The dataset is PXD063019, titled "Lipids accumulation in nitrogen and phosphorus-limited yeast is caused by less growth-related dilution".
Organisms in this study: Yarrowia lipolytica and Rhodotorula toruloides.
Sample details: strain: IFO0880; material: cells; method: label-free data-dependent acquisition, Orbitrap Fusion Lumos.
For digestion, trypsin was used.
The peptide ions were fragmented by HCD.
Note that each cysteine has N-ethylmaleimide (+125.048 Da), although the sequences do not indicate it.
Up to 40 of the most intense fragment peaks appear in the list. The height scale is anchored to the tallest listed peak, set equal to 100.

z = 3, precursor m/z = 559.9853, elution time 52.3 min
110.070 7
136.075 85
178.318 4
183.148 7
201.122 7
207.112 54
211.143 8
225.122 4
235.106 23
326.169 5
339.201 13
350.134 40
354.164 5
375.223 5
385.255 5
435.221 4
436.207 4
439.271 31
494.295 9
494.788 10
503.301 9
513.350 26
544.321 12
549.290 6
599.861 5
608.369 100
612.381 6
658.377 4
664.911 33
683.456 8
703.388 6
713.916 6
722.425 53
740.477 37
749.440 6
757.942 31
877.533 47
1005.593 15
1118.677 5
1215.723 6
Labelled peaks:
m/z 513.350: y4+
m/z 683.456: y6+ +GI
m/z 740.477: y7+ +G
m/z 877.533: y8+ +H
m/z 439.271: y8++
m/z 1005.593: y9+ +Q
m/z 503.301: y9++
m/z 1118.677: y10+ +I
m/z 1215.723: y11+ +P
m/z 608.369: y11++
m/z 664.911: y12++ +L
m/z 722.425: y13++ +D
m/z 757.942: y14++ +A
m/z 235.106: b2+ +YA
m/z 350.134: b3+ +D
m/z 494.788: y9-NH3++
m/z 599.861: y11-NH3++
m/z 713.916: y13-NH3++
m/z 207.112: a2+
m/z 183.148: int(LP-CO)
m/z 211.143: int(LP)
m/z 326.169: int(DLP)
m/z 339.201: int(PIQ)
m/z 110.070: H immonium
m/z 136.075: Y immonium
Potential peptides:
1. YADLPIQHGGIPLRK (confidence 99%)
Modifications: none
Elemental formula: C77H124N22O20
Calculated mass: 1676.9362 Da
Matched intensity: 88%
Cleavages seen: 10 of 14
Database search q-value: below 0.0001
Peptide ends: one end was not made by the enzyme
Order not fixed by the main ion series: G10-I11, P12-K15